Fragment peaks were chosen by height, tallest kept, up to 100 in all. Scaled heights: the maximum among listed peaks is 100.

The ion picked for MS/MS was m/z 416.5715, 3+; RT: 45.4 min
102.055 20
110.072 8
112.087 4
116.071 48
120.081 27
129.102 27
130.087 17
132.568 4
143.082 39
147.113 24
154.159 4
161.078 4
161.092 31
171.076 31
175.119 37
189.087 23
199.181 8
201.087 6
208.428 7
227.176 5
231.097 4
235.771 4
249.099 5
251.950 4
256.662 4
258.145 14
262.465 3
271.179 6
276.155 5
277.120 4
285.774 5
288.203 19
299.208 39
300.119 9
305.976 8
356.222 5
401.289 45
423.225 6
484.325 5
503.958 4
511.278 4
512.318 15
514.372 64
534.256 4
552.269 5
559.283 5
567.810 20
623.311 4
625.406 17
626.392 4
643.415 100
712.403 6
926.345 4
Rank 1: LIRELAEFEK
Chance of being right: 99%
Chemical formula: C57H94N14O17 | Share of listed intensity explained: 29% | From protein: Thialysine N-epsilon-acetyltransferase (SAT2, Q96F10) | Location: 20-29 | Species: Homo sapiens | Precursor neutral mass: 1246.693 Da | Order taken from the database: R3-E4
Peaks accounted for: 147.11: y1, 276.16: y2, 423.23: y3, 552.27: y4, 623.31: y5, 511.28: y8^2+, 567.81: y9^2+, 227.18: b2, 512.32: b4, 256.66: b4^2+, 625.41: b5, 129.10: y1-18, 130.09: y1-17, 258.15: y2-18, 534.26: y4-18, 199.18: a2, 484.33: a4, 102.06: imm E, 112.09: imm R-17, 120.08: imm F

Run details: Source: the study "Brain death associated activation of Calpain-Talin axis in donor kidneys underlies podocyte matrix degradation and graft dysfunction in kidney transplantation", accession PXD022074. Organism of origin: Homo sapiens. Conditions of this sample: run type: fraction series; material: kidney cortex biopsy, pooled; fraction: gel slice 22. Digestion protease: trypsin. What were the spectra measured on? Q Exactive HF.